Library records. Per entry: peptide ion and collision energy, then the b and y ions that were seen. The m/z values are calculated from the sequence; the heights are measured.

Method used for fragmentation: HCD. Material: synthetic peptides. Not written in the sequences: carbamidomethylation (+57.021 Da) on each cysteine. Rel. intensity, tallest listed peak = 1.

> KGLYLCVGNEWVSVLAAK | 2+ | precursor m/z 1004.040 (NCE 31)
  1134.56: 1.000 <b10>
  289.19: 0.970 <y3>
  402.27: 0.850 <y4>
  1173.63: 0.840 <y11>
  588.37: 0.760 <y6>
  218.15: 0.740 <y2>
  575.36: 0.670 <b5>
  462.27: 0.640 <b4>
  834.45: 0.580 <b7>
  735.39: 0.540 <b6>
  147.11: 0.530 <y1>
  1432.73: 0.500 <y13>
  660.82: 0.470 <b11++>
  1320.64: 0.470 <b11>
  1272.69: 0.440 <y12>
  710.36: 0.410 <b12++>
  1545.81: 0.350 <y14>
  753.87: 0.340 <b13++>
  567.78: 0.320 <b10++>
  873.52: 0.300 <y8>
  299.21: 0.270 <b3>
  1419.71: 0.260 <b12>
  1605.81: 0.230 <b14>
  687.44: 0.190 <y7>
  501.34: 0.120 <y5>
  1005.52: 0.120 <b9>
  1002.56: 0.110 <y9>
  1116.60: 0.110 <y10>
  891.48: 0.100 <b8>
  1708.87: 0.100 <y15>
  1718.89: 0.080 <b15>
  895.47: 0.070 <b16++>

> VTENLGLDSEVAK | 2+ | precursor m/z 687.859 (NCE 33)
  818.43: 1.000 <y8>
  201.12: 0.340 <b2>
  648.32: 0.310 <y6>
  533.29: 0.260 <y5>
  218.15: 0.220 <y2>
  1045.55: 0.220 <y10>
  931.51: 0.210 <y9>
  761.40: 0.180 <y7>
  317.22: 0.170 <y3>
  330.17: 0.160 <b3>
  1174.59: 0.160 <y11>
  444.21: 0.140 <b4>
  147.11: 0.110 <y1>
  557.29: 0.100 <b5>
  446.26: 0.050 <y4>
  1157.57: 0.050 <b11>
  1275.64: 0.050 <y12>
  466.26: 0.020 <y9++>

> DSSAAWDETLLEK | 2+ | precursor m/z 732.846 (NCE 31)
  1033.52: 1.000 <y8>
  1104.56: 0.710 <y9>
  847.44: 0.690 <y7>
  732.41: 0.290 <y6>
  389.24: 0.270 <y3>
  603.37: 0.200 <y5>
  1175.59: 0.190 <y10>
  432.17: 0.180 <b5>
  147.11: 0.170 <y1>
  502.32: 0.170 <y4>
  203.07: 0.160 <b2>
  276.16: 0.160 <y2>
  361.14: 0.100 <b4>
  290.10: 0.090 <b3>
  1262.63: 0.080 <y11>
  618.25: 0.050 <b6>
  517.26: 0.020 <y8++>
  862.32: 0.010 <b8>

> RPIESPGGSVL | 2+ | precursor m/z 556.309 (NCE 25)
  881.45: 1.000 <b9>
  980.52: 0.410 <b10>
  441.23: 0.400 <b9++>
  490.76: 0.240 <b10++>
  231.17: 0.220 <y2>
  132.10: 0.170 <y1>
  583.32: 0.170 <b5>
  794.42: 0.140 <b8>
  529.30: 0.110 <y6>
  496.29: 0.090 <b4>
  397.71: 0.050 <b8++>
  737.39: 0.050 <b7>
  367.25: 0.040 <b3>
  616.33: 0.040 <y7>
  254.16: 0.030 <b2>
  318.20: 0.020 <y3>
  369.20: 0.020 <b7++>

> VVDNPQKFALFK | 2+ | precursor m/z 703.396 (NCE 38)
  294.18: 1.000 <y2>
  147.11: 0.860 <y1>
  199.14: 0.790 <b2>
  978.58: 0.640 <y8>
  625.37: 0.510 <y5>
  489.79: 0.460 <y8++>
  314.17: 0.430 <b3>
  753.47: 0.430 <y6>
  478.30: 0.380 <y4>
  407.27: 0.250 <y3>
  999.53: 0.220 <b9>
  1207.65: 0.200 <y10>
  428.21: 0.150 <b4>
  928.49: 0.140 <b8>
  881.52: 0.120 <y7>
  525.27: 0.090 <b5>
  781.42: 0.090 <b7>
  1092.62: 0.090 <y9>
  546.81: 0.070 <y9++>
  653.33: 0.070 <b6>
  604.33: 0.060 <y10++>
  1112.61: 0.050 <b10>
  653.86: 0.040 <y11++>

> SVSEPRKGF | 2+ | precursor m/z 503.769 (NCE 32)
  820.43: 1.000 <y7>
  604.36: 0.640 <y5>
  187.11: 0.330 <b2>
  410.72: 0.300 <y7++>
  460.25: 0.090 <y8++>
  733.40: 0.080 <y6>
  274.14: 0.070 <b3>
  302.68: 0.070 <y5++>
  166.09: 0.020 <y1>
  351.20: 0.020 <y3>
  421.23: 0.020 <b8++>
  223.11: 0.010 <y2>
  367.20: 0.010 <y6++>
  784.43: 0.010 <b7>